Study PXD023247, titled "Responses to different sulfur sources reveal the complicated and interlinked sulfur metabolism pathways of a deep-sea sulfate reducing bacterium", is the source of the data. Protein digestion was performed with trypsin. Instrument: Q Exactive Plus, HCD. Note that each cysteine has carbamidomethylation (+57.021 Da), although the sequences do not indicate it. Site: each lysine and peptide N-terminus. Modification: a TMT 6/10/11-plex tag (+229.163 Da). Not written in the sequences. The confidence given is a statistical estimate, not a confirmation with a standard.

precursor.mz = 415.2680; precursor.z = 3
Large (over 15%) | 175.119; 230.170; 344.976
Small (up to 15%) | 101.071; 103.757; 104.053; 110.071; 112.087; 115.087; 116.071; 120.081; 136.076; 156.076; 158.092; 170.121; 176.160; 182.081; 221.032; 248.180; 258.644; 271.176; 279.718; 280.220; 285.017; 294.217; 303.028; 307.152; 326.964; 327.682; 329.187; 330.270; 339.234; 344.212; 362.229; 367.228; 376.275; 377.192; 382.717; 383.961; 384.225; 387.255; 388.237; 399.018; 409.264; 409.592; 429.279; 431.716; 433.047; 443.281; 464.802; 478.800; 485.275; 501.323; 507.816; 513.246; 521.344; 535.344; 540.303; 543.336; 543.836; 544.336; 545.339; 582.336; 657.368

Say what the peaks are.
230.170 cleaved tag; 175.119 y1; 478.800 b5²⁺; 657.368 y6; 294.217 b1²⁺; 443.281 b4²⁺; 158.092 y1-NH3; 535.344 b6²⁺; 112.087 immonium R-NH3; 329.187 y6²⁺; 271.176 y2-NH3; 409.264 parent-H2O³⁺; 409.592 parent-NH3³⁺

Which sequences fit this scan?
KPNSALR
Reliability: probable
Competing matches: none

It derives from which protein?
Small ribosomal subunit protein uS12 (rpsL, A0A6P1ZIK1), residues 44 to 50.